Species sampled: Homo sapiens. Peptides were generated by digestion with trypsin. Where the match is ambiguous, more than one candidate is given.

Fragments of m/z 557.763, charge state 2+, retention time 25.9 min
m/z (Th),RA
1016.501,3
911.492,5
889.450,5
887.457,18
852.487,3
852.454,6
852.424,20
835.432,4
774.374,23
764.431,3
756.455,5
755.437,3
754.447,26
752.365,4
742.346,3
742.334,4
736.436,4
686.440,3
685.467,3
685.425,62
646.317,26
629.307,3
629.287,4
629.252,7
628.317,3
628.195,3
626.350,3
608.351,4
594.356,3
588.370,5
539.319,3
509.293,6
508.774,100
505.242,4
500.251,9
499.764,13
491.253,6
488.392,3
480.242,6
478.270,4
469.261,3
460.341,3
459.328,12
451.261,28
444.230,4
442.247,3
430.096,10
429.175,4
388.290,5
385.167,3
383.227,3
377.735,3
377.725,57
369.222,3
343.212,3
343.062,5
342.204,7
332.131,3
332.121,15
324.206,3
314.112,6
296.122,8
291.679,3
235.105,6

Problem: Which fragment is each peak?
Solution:
235.105: a2
332.121: b3-H3PO4
343.212: y6^2
377.725: y7-H3PO4^2
388.290: y3
429.175: b4-H3PO4
430.096: b3
451.261: y8-H3PO4^2
459.328: y4
491.253: y8-H2O^2
500.251: y8^2
508.774: parent-H3PO4^2
539.319: int(PEALK)
588.370: y5
629.252: b6-H3PO4
685.425: y6
742.346: b7-H3PO4
754.447: y7-H3PO4
852.424: y7

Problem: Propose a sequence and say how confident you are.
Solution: DFS(ph)PEALKK [very strong]
Probable co-eluting peptide: VELQELNDR (2+, m/z 558.29): b3 342.204, y5 646.317, y6 774.374, y7 887.457, y8 1016.501